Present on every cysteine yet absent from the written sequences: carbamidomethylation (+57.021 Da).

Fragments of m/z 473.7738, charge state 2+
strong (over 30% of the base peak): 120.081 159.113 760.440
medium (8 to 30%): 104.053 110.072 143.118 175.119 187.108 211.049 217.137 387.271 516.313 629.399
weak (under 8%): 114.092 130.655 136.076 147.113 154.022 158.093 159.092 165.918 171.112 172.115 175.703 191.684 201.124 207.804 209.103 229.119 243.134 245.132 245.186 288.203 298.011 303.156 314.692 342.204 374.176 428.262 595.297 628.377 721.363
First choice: SVMLEVLR [0.99]
Mods: none
Theoretical neutral mass: 945.5317 Da
Error: +1.4 ppm
Explained intensity: 69%
Taxon: Homo sapiens
Measured neutral mass: 945.533 Da
Cleavage: one end was not made by the enzyme
Peaks accounted for: 175.119: y1; 288.203: y2; 387.271: y3; 516.313: y4; 629.399: y5; 760.440: y6; 187.108: b2; 158.093: y1-NH3; 159.113: a2; 201.124: internal EV-CO; 217.137: internal ML-CO; 229.119: internal EV; 243.134: internal LE; 245.132: internal ML; 342.204: internal LEV; 374.176: internal MLE; 104.053: imm(M)

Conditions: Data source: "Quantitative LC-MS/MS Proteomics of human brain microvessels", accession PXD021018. Species of origin: Homo sapiens. The protease used was trypsin. Instrument = Q Exactive HF; fragmentation = HCD.